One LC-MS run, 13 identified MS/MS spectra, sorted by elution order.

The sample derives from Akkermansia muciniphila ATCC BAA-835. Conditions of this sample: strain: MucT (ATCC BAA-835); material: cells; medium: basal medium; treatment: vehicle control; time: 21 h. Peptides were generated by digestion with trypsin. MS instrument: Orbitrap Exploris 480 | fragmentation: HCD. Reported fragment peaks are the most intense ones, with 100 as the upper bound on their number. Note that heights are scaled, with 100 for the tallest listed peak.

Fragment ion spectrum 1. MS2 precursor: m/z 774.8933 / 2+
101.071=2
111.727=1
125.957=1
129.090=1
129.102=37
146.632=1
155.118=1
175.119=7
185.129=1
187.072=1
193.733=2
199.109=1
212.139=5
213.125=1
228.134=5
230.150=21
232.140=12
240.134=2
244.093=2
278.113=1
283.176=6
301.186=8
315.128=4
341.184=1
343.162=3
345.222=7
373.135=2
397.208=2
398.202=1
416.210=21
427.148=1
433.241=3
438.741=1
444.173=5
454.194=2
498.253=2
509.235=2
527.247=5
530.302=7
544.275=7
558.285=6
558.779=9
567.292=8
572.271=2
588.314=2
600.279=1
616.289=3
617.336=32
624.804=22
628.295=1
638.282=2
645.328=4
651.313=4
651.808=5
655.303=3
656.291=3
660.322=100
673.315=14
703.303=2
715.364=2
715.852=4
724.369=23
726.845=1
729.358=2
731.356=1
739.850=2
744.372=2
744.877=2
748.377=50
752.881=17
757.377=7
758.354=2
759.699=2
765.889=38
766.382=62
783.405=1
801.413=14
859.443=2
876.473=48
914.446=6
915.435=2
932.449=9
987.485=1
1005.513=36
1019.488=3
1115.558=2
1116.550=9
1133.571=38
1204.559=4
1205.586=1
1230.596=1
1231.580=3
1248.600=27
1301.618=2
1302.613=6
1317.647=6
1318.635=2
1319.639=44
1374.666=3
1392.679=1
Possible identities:
- TKADQEKMSNALGR (confidence 0.99)
Calculated mass: 1547.7726 Da; Order taken from the database: N10-A11
Fragment ions:
175.119: y1
232.140: y2
345.222: y3
530.302: y5
617.336: y6
748.377: y7
876.473: y8
438.741: y8^2
1005.513: y9
1133.571: y10
567.292: y10^2
1248.600: y11
624.804: y11^2
1319.639: y12
660.322: y12^2
724.369: y13^2
230.150: b2
301.186: b3
416.210: b4
544.275: b5
673.315: b6
801.413: b7
932.449: b8
1019.488: b9
1204.559: b11
1317.647: b12
1374.666: b13
731.356: y7-NH3
859.443: y8-NH3
1115.558: y10-H2O
1116.550: y10-NH3
558.285: y10-H2O^2
558.779: y10-NH3^2
1230.596: y11-H2O
1231.580: y11-NH3
616.289: y11-NH3^2
1301.618: y12-H2O
1302.613: y12-NH3
651.313: y12-H2O^2
651.808: y12-NH3^2
715.364: y13-H2O^2
715.852: y13-NH3^2
212.139: b2-H2O
213.125: b2-NH3
283.176: b3-H2O
398.202: b4-H2O
527.247: b5-NH3
655.303: b6-H2O
656.291: b6-NH3
783.405: b7-H2O
914.446: b8-H2O
765.889: p-H2O^2
766.382: p-NH3^2
185.129: int(AL)
187.072: int(AD)
244.093: int(DQ)
315.128: int(ADQ)
373.135: int(DQE)
444.173: int(ADQE)
101.071: imm Q

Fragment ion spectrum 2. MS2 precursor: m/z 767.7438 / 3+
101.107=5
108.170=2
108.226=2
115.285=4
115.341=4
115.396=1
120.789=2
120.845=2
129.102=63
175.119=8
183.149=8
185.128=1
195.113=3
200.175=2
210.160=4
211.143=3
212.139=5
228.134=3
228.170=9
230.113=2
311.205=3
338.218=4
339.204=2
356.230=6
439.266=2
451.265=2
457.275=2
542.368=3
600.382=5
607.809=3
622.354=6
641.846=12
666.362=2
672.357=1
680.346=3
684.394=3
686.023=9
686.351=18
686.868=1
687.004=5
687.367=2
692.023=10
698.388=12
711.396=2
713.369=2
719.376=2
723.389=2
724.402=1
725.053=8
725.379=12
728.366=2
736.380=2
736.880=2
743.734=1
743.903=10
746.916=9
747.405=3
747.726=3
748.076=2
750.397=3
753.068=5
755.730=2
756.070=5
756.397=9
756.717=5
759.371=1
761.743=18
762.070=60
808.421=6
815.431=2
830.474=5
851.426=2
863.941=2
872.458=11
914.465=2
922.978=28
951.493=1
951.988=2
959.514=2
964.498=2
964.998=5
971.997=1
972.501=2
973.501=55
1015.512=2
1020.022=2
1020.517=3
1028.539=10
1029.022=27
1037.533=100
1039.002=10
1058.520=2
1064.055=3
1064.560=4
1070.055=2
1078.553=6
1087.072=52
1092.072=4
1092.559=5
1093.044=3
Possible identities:
- KVQTTQENERKETELQIAR (confidence 0.99)
Calculated mass: 2300.2084 Da; Order taken from the database: N8-E9, T13-E14, L15-Q16
Fragment ions:
175.119: y1
600.382: y5
830.474: y7
959.514: y8
622.354: y10^2
743.903: y12^2
808.421: y13^2
872.458: y14^2
922.978: y15^2
973.501: y16^2
1037.533: y17^2
692.023: y17^3
1087.072: y18^2
228.170: b2
356.230: b3
457.275: b4
815.431: b7
1058.520: b9
607.809: b10^2
736.380: b12^2
851.426: b14^2
971.997: b16^2
1028.539: b17^2
1064.055: b18^2
863.941: y14-NH3^2
914.465: y15-NH3^2
964.498: y16-H2O^2
964.998: y16-NH3^2
1029.022: y17-NH3^2
1078.553: y18-NH3^2
210.160: b2-H2O
211.143: b2-NH3
338.218: b3-H2O
339.204: b3-NH3
439.266: b4-H2O
1020.022: b17-NH3^2
101.107: a1
200.175: a2
761.743: p-H2O^3
762.070: p-NH3^3
185.128: int(IA)
228.134: int(VQ)
230.113: int(QT)
736.880: b12^2+i
972.501: b16^2+i
1020.517: b17-NH3^2+i
1064.560: b18^2+i

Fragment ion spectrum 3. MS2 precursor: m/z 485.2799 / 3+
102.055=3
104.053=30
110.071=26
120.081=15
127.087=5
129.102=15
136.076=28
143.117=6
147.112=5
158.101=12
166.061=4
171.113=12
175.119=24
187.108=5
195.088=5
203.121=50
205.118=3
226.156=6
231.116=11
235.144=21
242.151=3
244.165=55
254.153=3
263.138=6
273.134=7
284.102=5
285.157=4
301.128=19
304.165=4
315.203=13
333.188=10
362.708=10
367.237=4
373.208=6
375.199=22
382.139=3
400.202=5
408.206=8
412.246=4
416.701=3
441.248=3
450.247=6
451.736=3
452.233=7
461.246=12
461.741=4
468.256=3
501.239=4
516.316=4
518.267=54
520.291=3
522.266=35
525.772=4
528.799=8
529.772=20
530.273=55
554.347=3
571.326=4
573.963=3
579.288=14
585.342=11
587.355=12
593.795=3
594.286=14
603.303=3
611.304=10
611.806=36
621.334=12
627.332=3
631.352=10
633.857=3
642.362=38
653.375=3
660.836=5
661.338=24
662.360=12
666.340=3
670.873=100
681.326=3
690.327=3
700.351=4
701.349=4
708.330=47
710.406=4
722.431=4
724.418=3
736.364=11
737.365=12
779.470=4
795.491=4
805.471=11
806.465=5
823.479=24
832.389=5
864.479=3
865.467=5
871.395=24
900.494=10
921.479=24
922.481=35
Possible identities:
- LGNIRPATIGQASR (confidence 0.99)
Calculated mass: 1452.8161 Da; Order taken from the database: P6-A7, A12-S13
Fragment ions:
175.119: y1
333.188: y3
461.246: y4
518.267: y5
631.352: y6
900.494: y9
528.799: y10^2
585.342: y11^2
642.362: y12^2
670.873: y13^2
171.113: b2
285.157: b3
554.347: b5
722.431: b7
823.479: b8
412.246: b8^2
501.239: y5-NH3
520.291: y10-NH3^2
662.360: y13-NH3^2
805.471: b8-H2O
143.117: a2
Likely also present: MVYHGKDVFAER (3+, m/z 484.58): b2 231.116, y3 375.199, y4 522.266, y5 621.334, y6 736.364, y8 921.479

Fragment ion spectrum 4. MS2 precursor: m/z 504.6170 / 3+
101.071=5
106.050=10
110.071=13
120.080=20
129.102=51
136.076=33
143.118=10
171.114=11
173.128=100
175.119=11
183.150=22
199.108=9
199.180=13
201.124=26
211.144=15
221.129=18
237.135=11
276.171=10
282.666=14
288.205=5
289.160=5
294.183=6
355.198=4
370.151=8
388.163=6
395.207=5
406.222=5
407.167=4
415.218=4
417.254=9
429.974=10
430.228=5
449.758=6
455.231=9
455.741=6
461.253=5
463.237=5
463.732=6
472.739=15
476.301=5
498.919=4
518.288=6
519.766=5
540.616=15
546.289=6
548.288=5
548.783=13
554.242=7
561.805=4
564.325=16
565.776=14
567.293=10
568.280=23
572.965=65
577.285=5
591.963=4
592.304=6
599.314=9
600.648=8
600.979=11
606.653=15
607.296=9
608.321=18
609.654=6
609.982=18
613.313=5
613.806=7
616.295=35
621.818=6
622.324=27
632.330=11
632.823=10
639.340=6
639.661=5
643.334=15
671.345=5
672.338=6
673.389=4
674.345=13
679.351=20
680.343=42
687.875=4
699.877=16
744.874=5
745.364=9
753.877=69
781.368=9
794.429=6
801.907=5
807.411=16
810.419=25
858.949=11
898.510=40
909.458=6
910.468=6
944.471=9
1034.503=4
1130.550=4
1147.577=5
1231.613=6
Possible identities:
- ILYSHPQVLGQTR (confidence 0.90)
Calculated mass: 1510.8256 Da; Order taken from the database: P6-Q11
Fragment ions:
175.119: y1
276.171: y2
898.510: y8
449.758: y8^2
518.288: y9^2
561.805: y10^2
643.334: y11^2
699.877: y12^2
199.180: a2
101.071: imm Q
110.071: imm H
136.076: imm Y
Likely also present: SLTPLFKTGEHQDFKNR (4+, m/z 505.27): b2 201.124, y2 289.160, y3 417.254, y4 564.325, y5 679.351, y6 807.411, y7 944.471

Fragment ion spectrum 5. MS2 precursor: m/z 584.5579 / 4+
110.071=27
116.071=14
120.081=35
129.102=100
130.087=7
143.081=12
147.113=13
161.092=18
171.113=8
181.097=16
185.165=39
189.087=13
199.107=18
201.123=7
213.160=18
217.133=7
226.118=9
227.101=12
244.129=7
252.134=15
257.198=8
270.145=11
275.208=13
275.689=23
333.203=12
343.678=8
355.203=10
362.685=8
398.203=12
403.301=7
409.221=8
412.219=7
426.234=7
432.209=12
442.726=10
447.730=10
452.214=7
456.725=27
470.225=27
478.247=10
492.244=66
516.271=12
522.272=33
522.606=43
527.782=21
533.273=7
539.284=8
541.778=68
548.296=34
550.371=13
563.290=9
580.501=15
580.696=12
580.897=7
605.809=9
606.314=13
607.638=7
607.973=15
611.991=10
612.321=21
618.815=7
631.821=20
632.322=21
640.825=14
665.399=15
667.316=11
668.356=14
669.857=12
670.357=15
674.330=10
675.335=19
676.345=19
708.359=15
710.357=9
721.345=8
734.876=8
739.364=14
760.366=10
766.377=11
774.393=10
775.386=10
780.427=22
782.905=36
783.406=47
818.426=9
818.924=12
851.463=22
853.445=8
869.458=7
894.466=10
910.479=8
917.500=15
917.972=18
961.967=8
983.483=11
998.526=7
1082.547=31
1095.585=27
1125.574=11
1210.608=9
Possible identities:
- VIVTSNKENPQGSAEIMKAYR (confidence 0.90)
Calculated mass: 2334.2002 Da; Order taken from the database: V1-I2, S5-Q11, G12-A14, E15-I16, M17-K18, A19-R21
Fragment ions:
409.221: y3
668.356: y5
910.479: y7
1125.574: y10
563.290: y10^2
961.967: y17^2
675.335: y18^3
708.359: y19^3
213.160: b2
185.165: a2

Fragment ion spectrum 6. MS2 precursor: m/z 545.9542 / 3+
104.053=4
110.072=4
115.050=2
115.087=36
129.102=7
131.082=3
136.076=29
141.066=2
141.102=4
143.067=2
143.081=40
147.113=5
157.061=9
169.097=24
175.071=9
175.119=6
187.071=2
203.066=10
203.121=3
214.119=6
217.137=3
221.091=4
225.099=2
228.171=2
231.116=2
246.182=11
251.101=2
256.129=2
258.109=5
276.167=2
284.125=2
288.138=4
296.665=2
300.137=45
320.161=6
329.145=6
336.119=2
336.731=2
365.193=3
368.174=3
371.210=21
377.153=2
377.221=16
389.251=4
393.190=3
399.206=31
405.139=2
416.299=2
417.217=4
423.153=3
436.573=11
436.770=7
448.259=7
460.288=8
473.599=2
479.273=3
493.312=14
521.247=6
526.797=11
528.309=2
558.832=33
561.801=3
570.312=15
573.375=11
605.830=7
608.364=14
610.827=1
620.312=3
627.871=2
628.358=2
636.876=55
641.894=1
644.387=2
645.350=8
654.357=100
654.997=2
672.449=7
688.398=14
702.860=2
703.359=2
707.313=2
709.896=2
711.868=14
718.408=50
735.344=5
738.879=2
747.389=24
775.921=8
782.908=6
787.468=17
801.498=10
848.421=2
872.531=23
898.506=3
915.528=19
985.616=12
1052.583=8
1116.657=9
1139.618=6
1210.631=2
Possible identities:
- AAADPASHQVDIALTR (confidence 0.99)
Calculated mass: 1634.8376 Da; Order taken from the database: none
Fragment ions:
175.119: y1
276.167: y2
389.251: y3
460.288: y4
573.375: y5
688.398: y6
787.468: y7
915.528: y8
1052.583: y9
526.797: y9^2
1139.618: y10
570.312: y10^2
605.830: y11^2
654.357: y12^2
711.868: y13^2
747.389: y14^2
782.908: y15^2
143.081: b2
214.119: b3
329.145: b4
898.506: y8-NH3
561.801: y10-NH3^2
645.350: y12-H2O^2
702.860: y13-H2O^2
703.359: y13-NH3^2
738.879: y14-NH3^2
115.087: a2
256.129: int(PAS)
258.109: int(AAD)
284.125: int(ADP)
365.193: int(HQV)
393.190: int(PASH)
521.247: int(PASHQ)
620.312: int(PASHQV)
110.072: imm H
Likely also present: SDYGVMLAEKQKLR (3+, m/z 546.63): b2 203.066, y3 416.299, b4 423.153, y5 672.449, y6 801.498, y7 872.531, y8 985.616, y9 1116.657

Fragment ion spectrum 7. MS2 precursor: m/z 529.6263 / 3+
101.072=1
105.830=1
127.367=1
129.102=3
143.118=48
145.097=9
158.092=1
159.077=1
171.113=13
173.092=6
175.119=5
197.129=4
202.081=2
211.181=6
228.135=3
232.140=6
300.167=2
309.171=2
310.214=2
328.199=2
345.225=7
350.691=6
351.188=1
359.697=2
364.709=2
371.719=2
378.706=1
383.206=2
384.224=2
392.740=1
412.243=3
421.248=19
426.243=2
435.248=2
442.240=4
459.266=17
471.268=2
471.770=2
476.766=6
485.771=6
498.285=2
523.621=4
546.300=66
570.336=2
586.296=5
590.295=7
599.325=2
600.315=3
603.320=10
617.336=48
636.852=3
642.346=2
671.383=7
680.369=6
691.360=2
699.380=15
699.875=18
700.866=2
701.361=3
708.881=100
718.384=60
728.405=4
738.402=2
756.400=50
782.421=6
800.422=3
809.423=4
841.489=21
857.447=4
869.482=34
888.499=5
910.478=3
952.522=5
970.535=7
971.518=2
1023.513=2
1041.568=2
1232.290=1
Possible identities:
- GLGSRVEGITASNLGR (confidence 0.99)
Calculated mass: 1585.8536 Da; Order taken from the database: G1-L2
Fragment ions:
175.119: y1
232.140: y2
345.225: y3
459.266: y4
546.300: y5
617.336: y6
309.171: y6^2
718.384: y7
359.697: y7^2
888.499: y9
636.852: y12^2
680.369: y13^2
708.881: y14^2
171.113: b2
228.135: b3
471.268: b5
570.336: b6
699.380: b7
756.400: b8
378.706: b8^2
869.482: b9
435.248: b9^2
970.535: b10
485.771: b10^2
1041.568: b11
158.092: y1-NH3
328.199: y3-NH3
442.240: y4-NH3
599.325: y6-H2O
600.315: y6-NH3
300.167: y6-H2O^2
701.361: y7-NH3
350.691: y7-H2O^2
351.188: y7-NH3^2
699.875: y14-H2O^2
426.243: b9-H2O^2
952.522: b10-H2O
476.766: b10-H2O^2
143.118: a2
671.383: a7
728.405: a8
841.489: a9
523.621: p-H2O^3
145.097: int(TA-CO)
159.077: int(AS)
173.092: int(TA)
202.081: int(SN)

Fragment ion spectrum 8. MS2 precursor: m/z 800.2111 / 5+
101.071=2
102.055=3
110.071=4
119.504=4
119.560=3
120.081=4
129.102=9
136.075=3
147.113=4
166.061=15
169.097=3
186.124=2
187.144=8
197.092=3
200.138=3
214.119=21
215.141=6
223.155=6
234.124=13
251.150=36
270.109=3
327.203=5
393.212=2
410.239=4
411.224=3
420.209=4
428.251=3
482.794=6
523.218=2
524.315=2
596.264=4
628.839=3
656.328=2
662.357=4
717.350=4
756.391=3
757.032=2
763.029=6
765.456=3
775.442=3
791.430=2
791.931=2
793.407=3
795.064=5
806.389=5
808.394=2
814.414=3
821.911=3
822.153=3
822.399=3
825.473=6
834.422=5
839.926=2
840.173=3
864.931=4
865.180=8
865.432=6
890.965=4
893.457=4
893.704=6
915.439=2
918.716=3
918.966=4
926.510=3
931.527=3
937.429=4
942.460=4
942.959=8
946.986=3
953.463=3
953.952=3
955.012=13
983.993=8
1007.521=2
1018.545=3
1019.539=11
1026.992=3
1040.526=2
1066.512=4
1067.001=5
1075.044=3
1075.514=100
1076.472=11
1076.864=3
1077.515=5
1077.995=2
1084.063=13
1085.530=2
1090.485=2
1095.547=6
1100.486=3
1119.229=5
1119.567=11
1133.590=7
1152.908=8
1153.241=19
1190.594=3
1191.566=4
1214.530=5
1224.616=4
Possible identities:
- VNLTITAGPERDTSFEVEEGSDFRIPGDAKQIYTLK (confidence 0.90)
Calculated mass: 3996.0116 Da; Order taken from the database: V1-N2, G8-E16, S21-D22, F23-D28, A29-K30, Q31-I32, Y33-L35
Fragment ions:
147.113: y1
524.315: y4
765.456: y6
482.794: y8^2
825.473: y14^2
926.510: y16^2
955.012: y17^2
1019.539: y18^2
1084.063: y19^2
1133.590: y20^2
1095.547: y29^3
1119.229: y30^3
1152.908: y31^3
1190.594: y32^3
214.119: b2
327.203: b3
428.251: b4
129.102: y1-H2O
1075.044: y19-H2O^2
197.092: b2-NH3
410.239: b4-H2O
411.224: b4-NH3
793.407: b15-NH3^2
186.124: a2
270.109: int(PGD)
101.071: imm Q
102.055: imm E
120.081: imm F
136.075: imm Y
1119.567: y30^3+i
1153.241: y31^3+i
Likely also present: IHPFYDALTKNYMSLADGSEK (3+, m/z 800.72): b2 251.150, y4 420.209, y8 806.389, y9 937.429, y11 1214.530

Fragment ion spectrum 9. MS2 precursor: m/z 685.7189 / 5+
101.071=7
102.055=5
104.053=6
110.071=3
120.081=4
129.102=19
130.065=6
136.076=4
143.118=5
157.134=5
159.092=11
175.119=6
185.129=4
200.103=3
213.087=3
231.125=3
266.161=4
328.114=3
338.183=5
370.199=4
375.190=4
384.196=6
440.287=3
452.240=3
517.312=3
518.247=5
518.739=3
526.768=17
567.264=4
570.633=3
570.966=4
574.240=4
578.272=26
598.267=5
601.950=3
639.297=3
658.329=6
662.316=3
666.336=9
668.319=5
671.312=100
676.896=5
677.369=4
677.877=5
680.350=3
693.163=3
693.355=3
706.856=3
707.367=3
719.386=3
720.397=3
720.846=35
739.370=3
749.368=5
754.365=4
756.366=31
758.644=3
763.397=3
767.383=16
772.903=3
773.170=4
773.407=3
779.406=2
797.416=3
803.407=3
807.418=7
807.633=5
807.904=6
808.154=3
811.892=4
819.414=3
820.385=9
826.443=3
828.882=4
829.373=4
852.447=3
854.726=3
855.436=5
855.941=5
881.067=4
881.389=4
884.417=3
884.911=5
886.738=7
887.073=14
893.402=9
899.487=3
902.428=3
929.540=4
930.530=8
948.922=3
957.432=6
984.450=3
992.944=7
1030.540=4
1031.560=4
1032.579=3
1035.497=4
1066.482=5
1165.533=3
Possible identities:
- KHWDVTPDDAKTMMEQAVWCPANREYFR (confidence 0.99)
Calculated mass: 3423.5587 Da; Order taken from the database: K1-H2, P7-A10, T12-M14, P21-F27
Fragment ions:
175.119: y1
526.768: y8^2
578.272: y9^2
671.312: y10^2
720.846: y11^2
756.366: y12^2
884.911: y14^2
1066.482: y17^2
886.738: y22^3
266.161: b2
452.240: b3
567.264: b4
666.336: b5
767.383: b6
384.196: b6^2
1165.533: b10
828.882: b14^2
893.402: b15^2
957.432: b16^2
992.944: b17^2
1035.497: y8-NH3
749.368: b6-H2O
375.190: b6-H2O^2
948.922: b16-NH3^2
200.103: int(QA)
213.087: int(PD)
328.114: int(PDD)
101.071: imm Q
102.055: imm E
104.053: imm M
110.071: imm H
120.081: imm F
136.076: imm Y
159.092: imm W
887.073: y22^3+i

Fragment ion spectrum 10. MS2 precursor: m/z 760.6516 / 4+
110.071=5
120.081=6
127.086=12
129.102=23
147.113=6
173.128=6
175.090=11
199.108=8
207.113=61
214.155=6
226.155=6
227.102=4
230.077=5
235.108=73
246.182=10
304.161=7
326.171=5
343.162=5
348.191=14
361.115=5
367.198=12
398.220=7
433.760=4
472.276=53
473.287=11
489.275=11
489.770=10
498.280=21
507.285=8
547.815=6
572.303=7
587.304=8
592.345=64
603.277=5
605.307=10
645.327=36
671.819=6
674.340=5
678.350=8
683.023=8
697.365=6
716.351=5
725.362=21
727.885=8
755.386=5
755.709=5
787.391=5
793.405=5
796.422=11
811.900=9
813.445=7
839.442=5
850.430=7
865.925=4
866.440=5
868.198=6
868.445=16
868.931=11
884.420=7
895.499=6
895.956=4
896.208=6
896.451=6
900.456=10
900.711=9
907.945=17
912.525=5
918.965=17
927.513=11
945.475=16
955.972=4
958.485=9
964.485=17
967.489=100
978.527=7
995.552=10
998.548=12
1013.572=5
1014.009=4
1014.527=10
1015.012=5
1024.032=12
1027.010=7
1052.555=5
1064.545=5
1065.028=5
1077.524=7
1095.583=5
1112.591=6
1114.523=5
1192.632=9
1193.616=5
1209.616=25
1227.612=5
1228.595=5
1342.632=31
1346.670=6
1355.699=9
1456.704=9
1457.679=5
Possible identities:
- QLVKTGADVTVLDNMVYGHAGALVDPEVK (confidence 0.99)
Calculated mass: 3038.5747 Da; Order taken from the database: Q1-V3, K4-D8, G18-H19, G21-V24, P26-E27
Fragment ions:
147.113: y1
246.182: y2
472.276: y4
587.304: y5
927.513: y9
998.548: y10
1192.632: y12
398.220: y12^3
1355.699: y13
678.350: y13^2
850.430: y16^2
907.945: y17^2
964.485: y18^2
1014.009: y19^2
1064.545: y20^2
900.456: y26^3
813.445: b8
912.525: b9
1013.572: b10
507.285: b10^2
727.885: b14^2
793.405: b15^2
129.102: y1-H2O
955.972: y18-NH3^2
226.155: b4-H2O^2
796.422: b8-NH3
895.499: b9-NH3
995.552: b10-H2O
498.280: b10-H2O^2
1095.583: b11-NH3
547.815: b11-H2O^2
214.155: a2
326.171: int(PEV)
343.162: int(LDN)
361.115: int(DNM)
110.071: imm H
Likely also present: SFLPTIFEHPYEIDPKYGK (3+, m/z 761.05): b2 235.108, b3 348.191, y3 367.198, y5 592.345, y10 1209.616, y11 1346.670

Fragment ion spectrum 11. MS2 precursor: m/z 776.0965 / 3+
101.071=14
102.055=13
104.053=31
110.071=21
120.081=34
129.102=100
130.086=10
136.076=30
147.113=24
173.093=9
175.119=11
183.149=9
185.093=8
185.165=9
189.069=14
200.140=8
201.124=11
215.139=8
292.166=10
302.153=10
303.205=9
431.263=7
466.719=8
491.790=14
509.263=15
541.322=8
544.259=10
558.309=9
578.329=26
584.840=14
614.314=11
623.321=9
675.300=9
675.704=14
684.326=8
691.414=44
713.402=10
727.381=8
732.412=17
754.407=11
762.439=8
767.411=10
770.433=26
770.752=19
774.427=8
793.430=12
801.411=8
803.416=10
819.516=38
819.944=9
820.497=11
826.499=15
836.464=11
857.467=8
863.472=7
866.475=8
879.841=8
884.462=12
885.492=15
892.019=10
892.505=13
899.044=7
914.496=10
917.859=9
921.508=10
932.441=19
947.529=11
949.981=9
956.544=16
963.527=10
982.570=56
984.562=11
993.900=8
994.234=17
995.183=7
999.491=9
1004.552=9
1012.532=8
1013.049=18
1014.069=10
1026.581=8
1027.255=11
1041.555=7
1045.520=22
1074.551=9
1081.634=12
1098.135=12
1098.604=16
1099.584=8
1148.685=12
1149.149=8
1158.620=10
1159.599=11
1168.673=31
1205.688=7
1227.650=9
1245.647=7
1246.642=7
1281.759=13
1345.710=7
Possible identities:
- MGLNQMKEILSVYKLFQGVK (confidence 0.99)
Calculated mass: 2325.2589 Da; Order taken from the database: N4-Q5, G18-V19
Fragment ions:
147.113: y1
303.205: y3
431.263: y4
578.329: y5
691.414: y6
819.516: y7
982.570: y8
491.790: y8^2
1081.634: y9
541.322: y9^2
1168.673: y10
584.840: y10^2
1281.759: y11
762.439: y13^2
826.499: y14^2
892.019: y15^2
1013.049: y17^2
713.402: y18^3
1098.135: y19^2
732.412: y19^3
189.069: b2
302.153: b3
544.259: b5
675.300: b6
932.441: b8
466.719: b8^2
1045.520: b9
1158.620: b10
1245.647: b11
623.321: b11^2
1012.532: b17^2
129.102: y1-H2O
130.086: y1-NH3
947.529: y16-NH3^2
1004.552: y17-NH3^2
614.314: b11-H2O^2
866.475: b15-NH3^2
770.433: p-NH3^3
201.124: int(LS)
292.166: int(YK)
101.071: imm Q
102.055: imm E
104.053: imm M
120.081: imm F
136.076: imm Y
1246.642: b11+i

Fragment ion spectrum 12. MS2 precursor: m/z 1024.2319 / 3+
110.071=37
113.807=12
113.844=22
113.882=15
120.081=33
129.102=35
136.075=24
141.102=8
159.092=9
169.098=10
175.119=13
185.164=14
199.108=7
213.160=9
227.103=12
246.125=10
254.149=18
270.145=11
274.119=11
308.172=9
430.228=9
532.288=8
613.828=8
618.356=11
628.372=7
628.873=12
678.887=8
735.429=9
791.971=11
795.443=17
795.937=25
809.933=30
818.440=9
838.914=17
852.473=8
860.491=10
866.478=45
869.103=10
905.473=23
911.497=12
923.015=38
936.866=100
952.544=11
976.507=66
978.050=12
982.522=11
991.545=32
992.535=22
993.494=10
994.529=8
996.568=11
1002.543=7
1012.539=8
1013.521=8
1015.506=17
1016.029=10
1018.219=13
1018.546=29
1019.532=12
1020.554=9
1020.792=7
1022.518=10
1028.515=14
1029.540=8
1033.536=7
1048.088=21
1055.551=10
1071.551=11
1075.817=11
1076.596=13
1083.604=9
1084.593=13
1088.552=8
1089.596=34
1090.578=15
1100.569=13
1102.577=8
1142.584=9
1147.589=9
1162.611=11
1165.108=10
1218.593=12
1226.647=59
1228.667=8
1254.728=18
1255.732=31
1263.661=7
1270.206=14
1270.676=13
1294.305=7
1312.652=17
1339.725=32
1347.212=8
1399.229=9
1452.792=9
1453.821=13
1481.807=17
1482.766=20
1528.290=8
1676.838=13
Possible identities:
- FDLRPIPSEIIAEHLLHIASAEGVSLSR (confidence 0.90)
Calculated mass: 3069.6611 Da; Order taken from the database: F1-D2, L3-R4, P5-E9, I10-E13, A21-E22, G23-S27
Fragment ions:
175.119: y1
618.356: y6
818.440: y8
905.473: y9
976.507: y10
1089.596: y11
1226.647: y12
613.828: y12^2
1339.725: y13
795.443: y15^2
1270.206: y24^2
936.866: y26^3
532.288: b4
1055.551: b9
1481.807: b13
809.933: b14^2
866.478: b15^2
923.015: b16^2
991.545: b17^2
1048.088: b18^2
1083.604: b19^2
1018.219: p-H2O^3
1018.546: p-NH3^3
110.071: imm H
120.081: imm F
Likely also present: GLGLLLGIGLNPEMVAAPEGK (2+, m/z 1025.08): y4 430.228, y10 1028.515, y13 1312.652, y15 1482.766

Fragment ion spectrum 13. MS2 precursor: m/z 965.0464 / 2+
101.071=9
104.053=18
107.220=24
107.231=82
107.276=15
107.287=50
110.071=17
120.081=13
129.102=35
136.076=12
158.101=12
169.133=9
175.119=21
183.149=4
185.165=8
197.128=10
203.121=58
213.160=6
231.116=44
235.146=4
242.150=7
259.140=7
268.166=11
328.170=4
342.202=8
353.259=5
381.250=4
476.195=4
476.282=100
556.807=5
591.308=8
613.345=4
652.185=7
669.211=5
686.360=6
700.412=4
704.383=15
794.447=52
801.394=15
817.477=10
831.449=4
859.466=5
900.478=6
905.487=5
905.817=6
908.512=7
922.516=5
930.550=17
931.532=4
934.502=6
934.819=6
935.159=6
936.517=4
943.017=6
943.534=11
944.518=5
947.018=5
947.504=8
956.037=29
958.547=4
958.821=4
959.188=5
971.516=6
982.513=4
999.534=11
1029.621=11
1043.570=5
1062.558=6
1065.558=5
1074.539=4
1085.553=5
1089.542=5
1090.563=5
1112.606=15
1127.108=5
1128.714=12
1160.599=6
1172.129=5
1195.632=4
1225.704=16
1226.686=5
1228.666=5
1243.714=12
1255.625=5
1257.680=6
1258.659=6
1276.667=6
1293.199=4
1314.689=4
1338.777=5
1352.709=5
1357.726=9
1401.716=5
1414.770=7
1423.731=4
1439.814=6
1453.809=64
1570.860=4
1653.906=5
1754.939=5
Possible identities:
- LVEMGRDVVILLDSLTR (confidence 0.99)
Calculated mass: 1928.0765 Da; Order taken from the database: M4-G5, S14-L15
Fragment ions:
175.119: y1
476.282: y4
591.308: y5
704.383: y6
817.477: y7
930.550: y8
1029.621: y9
1128.714: y10
1243.714: y11
700.412: y12^2
794.447: y14^2
908.512: y16^2
213.160: b2
342.202: b3
686.360: b6
801.394: b7
900.478: b8
999.534: b9
1112.606: b10
556.807: b10^2
1225.704: b11
613.345: b11^2
1338.777: b12
1453.809: b13
1653.906: b15
1754.939: b16
259.140: y2-NH3
1226.686: y11-NH3
1439.814: y13-NH3
1570.860: y14-NH3
982.513: b9-NH3
185.165: a2
956.037: p-H2O^2
104.053: imm M